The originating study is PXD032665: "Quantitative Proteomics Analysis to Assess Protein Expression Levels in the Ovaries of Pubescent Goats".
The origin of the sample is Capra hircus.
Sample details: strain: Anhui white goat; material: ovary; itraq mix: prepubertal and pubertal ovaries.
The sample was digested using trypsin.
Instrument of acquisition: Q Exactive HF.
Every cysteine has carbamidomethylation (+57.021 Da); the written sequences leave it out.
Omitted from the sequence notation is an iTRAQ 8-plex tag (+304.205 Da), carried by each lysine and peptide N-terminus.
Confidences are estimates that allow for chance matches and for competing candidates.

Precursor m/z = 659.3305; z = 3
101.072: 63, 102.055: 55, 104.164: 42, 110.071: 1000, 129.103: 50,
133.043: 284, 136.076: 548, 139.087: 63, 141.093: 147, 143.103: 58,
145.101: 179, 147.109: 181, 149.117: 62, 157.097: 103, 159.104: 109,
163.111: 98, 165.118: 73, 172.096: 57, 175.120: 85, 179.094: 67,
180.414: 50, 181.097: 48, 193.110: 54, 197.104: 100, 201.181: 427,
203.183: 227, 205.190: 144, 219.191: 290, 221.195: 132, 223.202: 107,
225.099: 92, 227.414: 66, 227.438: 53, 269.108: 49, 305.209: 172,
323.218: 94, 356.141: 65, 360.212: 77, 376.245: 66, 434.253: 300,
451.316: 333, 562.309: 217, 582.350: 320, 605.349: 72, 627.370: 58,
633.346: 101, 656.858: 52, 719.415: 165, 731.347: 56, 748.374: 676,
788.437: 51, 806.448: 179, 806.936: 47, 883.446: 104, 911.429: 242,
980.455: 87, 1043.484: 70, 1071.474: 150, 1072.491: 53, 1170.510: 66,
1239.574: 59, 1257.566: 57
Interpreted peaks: y1 451.316 | y2 582.350 | y3 719.415 | y3^2 360.212 | y4 806.448 | b1 434.253 | b2 562.309 | b3 633.346 | b4 748.374 | b5 911.429 | b6 1071.474 | b8 1257.566 | y4-H2O 788.437 | b4-NH3 731.347 | b8-H2O 1239.574 | a3 605.349 | a5 883.446 | SH-CO internal 197.104 | SH internal 225.099 | immonium Q 101.072 | immonium E 102.055 | immonium H 110.071 | immonium C(cam) 133.043 | immonium Y 136.076 | whole tag 305.209
Putative peptide: EQADYCVSHMK (99%)
Molecular formula: C70[13C]14H134N22[15N]2O26S2
Calculated monoisotopic mass: 1974.9753 Da
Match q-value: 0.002